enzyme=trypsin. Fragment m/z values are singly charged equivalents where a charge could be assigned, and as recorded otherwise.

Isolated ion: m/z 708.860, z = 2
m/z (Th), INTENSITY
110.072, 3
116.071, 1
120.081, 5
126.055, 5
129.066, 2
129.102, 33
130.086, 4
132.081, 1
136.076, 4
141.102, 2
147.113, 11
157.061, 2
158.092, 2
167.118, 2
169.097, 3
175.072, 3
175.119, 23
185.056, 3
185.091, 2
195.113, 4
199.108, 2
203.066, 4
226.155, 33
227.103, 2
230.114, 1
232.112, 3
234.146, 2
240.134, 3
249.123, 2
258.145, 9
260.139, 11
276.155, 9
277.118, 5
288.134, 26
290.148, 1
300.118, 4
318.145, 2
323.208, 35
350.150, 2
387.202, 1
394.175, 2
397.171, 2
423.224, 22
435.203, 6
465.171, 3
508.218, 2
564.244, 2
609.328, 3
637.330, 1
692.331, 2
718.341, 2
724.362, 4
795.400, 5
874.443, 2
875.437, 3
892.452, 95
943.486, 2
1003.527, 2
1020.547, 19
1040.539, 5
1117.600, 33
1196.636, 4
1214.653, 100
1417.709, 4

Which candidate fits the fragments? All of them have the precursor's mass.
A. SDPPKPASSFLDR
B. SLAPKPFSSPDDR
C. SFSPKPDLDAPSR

The answer is SDPPKPASSFLDR, option A.

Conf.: very strong
Explained peaks:
m/z 175.119: y1
m/z 290.148: y2
m/z 637.330: y5
m/z 724.362: y6
m/z 795.400: y7
m/z 892.452: y8
m/z 1020.547: y9
m/z 1117.600: y10
m/z 1214.653: y11
m/z 203.066: b2
m/z 300.118: b3
m/z 397.171: b4
m/z 158.092: y1-NH3
m/z 874.443: y8-H2O
m/z 1003.527: y9-NH3
m/z 1196.636: y11-H2O
m/z 185.056: b2-H2O
m/z 175.072: a2
m/z 141.102: PA-CO internal
m/z 167.118: PP-CO internal
m/z 169.097: PA internal
m/z 195.113: PP internal
m/z 226.155: PK internal
m/z 323.208: PPK internal
m/z 120.081: imm. F